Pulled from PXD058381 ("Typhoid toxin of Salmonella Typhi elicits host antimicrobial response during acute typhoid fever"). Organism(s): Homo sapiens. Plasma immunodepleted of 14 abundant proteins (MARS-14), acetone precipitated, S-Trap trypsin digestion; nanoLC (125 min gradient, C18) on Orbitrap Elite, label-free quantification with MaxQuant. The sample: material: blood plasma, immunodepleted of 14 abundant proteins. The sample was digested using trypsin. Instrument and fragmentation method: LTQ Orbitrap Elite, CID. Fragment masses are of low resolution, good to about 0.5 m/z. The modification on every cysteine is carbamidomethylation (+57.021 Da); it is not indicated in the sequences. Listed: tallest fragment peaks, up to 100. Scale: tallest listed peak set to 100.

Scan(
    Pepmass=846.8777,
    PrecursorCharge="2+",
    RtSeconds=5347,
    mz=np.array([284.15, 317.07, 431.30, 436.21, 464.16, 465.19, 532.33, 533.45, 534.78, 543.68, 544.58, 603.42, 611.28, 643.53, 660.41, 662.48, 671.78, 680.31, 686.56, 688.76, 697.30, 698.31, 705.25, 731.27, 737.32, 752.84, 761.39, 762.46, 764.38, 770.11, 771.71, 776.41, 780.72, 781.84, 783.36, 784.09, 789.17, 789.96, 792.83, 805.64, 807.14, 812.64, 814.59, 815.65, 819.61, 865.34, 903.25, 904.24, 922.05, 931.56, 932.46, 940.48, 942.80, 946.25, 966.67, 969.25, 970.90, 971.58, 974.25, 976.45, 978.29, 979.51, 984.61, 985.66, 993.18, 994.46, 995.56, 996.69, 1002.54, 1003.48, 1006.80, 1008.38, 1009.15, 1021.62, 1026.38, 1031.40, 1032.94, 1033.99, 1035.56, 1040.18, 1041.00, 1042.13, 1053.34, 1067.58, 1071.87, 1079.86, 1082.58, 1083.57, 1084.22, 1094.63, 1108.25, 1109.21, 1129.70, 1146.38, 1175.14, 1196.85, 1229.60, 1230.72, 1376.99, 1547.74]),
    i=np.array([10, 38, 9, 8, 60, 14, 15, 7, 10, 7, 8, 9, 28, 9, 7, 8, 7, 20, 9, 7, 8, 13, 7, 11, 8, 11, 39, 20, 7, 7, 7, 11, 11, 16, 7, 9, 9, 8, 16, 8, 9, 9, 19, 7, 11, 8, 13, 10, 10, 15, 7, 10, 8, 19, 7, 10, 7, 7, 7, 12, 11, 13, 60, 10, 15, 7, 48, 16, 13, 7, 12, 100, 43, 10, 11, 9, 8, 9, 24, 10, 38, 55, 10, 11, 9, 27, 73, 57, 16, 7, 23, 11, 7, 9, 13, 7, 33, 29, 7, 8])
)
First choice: (fo)-CQFFSYATQTFHK (highly likely, 90%)
Modifications: formylation on the N-terminus | Formula: C78H105N19O22S | Precursor error: +0.4 ppm | Intensity explained: 34% | Backbone bonds with an ion: 10 of 12 | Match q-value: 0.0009 | Source protein: Plasma kallikrein (KLKB1, P03952) | Species: Homo sapiens | Order taken from the database: Y6-A7, H12-K13
Assigned peaks: y2 at 284.15, b2 at 317.07, y3 at 431.30, a3 at 436.21, b3 at 464.16, b3 isotope at 465.19, y4 at 532.33, y4 isotope at 533.45, b4 at 611.28, y5 at 660.41, y11++ at 688.76, b5 at 698.31, y12++ at 752.84, y6 at 761.39, y6 isotope at 762.46, y8 at 995.56, y8 isotope at 996.69, y9 at 1082.58, y9 isotope at 1083.57, y10 at 1229.60, y10 isotope at 1230.72